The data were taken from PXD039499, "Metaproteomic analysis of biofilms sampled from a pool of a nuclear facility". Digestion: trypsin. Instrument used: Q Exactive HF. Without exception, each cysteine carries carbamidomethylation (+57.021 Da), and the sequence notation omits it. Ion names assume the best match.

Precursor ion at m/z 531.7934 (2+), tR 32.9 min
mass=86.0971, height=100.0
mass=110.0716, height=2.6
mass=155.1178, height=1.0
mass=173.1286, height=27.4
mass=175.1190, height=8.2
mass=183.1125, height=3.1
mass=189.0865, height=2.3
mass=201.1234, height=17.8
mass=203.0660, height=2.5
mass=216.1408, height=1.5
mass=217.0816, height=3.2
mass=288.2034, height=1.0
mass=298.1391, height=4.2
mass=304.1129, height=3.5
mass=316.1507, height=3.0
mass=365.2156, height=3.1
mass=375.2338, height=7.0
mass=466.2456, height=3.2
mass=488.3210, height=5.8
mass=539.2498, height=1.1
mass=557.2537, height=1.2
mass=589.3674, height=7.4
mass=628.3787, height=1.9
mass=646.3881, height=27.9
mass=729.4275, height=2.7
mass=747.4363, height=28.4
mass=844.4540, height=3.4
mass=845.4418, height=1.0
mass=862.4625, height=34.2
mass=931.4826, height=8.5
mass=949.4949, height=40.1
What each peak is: y1 +R at 175.12 | y2 +L at 288.20 | y3 +S at 375.23 | y4 +L at 488.32 | y5 +T at 589.37 | y6 +G at 646.39 | y7 +T at 747.44 | y8 +D at 862.46 | y9 +S at 949.49 | b2 +IS at 201.12 | b3 +D at 316.15 | y6-H2O at 628.38 | y7-H2O at 729.43 | y7-H2O(2+) at 365.22 | y8-H2O at 844.45 | y8-NH3 at 845.44 | y9-H2O at 931.48 | y9-H2O(2+) at 466.25 | b2-H2O at 183.11 | b3-H2O at 298.14 | b6-H2O at 557.25 | a2 at 173.13 | DT-CO internal at 189.09 | SD internal at 203.07 | DT internal at 217.08 | SDT internal at 304.11 | Imm-L/I at 86.10
Plausible peptides:
1) ISDTGTLSLR (0.99)
Chemical formula: C44H79N13O17
Mass error: +0.5 ppm
Intensity explained: 98%
Cleavages seen: 9 of 9
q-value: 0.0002
Measured neutral mass: 1061.572 Da
Residues whose order the peaks leave open: none